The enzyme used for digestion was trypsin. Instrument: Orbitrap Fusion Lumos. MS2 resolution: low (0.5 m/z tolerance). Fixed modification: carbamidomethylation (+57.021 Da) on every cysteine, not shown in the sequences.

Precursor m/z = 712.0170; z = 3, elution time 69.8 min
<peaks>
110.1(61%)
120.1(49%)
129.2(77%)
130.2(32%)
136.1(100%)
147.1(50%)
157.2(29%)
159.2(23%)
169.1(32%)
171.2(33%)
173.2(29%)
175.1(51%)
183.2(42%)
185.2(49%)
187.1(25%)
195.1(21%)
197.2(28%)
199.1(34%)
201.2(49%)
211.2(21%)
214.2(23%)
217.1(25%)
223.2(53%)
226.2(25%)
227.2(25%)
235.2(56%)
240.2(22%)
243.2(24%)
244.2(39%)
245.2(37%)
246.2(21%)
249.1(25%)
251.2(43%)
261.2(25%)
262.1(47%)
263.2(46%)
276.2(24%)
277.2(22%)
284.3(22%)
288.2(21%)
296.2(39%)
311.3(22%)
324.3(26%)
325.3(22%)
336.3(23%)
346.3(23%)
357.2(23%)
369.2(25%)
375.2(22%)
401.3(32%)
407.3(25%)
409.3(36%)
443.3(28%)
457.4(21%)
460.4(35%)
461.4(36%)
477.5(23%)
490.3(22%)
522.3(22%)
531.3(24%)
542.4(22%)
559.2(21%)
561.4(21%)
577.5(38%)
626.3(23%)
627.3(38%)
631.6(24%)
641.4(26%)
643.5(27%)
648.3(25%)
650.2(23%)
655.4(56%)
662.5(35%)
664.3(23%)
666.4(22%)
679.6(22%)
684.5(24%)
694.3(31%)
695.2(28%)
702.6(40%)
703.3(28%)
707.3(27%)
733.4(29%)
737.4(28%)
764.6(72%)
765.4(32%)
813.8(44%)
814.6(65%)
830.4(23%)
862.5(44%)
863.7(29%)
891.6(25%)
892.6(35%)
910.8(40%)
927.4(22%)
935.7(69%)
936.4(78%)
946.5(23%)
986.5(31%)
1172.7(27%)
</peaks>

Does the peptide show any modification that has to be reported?
Yes. The peptide carries the following: oxidation on M15.

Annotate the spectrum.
{"y1 +K": 147.1, "y2 +D": 262.1, "y3 +F": 409.3, "y4 +L": 522.3, "y15^2": 813.8, "y16^2 +P": 862.5, "y17^2 +P": 910.8, "b2 +VT": 201.2, "b12^2": 561.4, "y1-H2O": 129.2, "a2": 173.2, "b10^2 or b5-H2O": 490.3, "imm(F)": 120.1}

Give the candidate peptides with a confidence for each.
- VTLPPPDTSAAASQM(ox)ELFDK: 0.99

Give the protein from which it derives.
Putative virion structural protein 8 (SPN3US_0081, G5DEH4), residues 708 to 727.

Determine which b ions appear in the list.
b2 and b12.

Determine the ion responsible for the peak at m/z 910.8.
m/z 910.8 is assigned as y17^2, that is, the last 17 residues (PPPDTSAAASQMELFDK), charge 2+.

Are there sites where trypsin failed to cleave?
None present.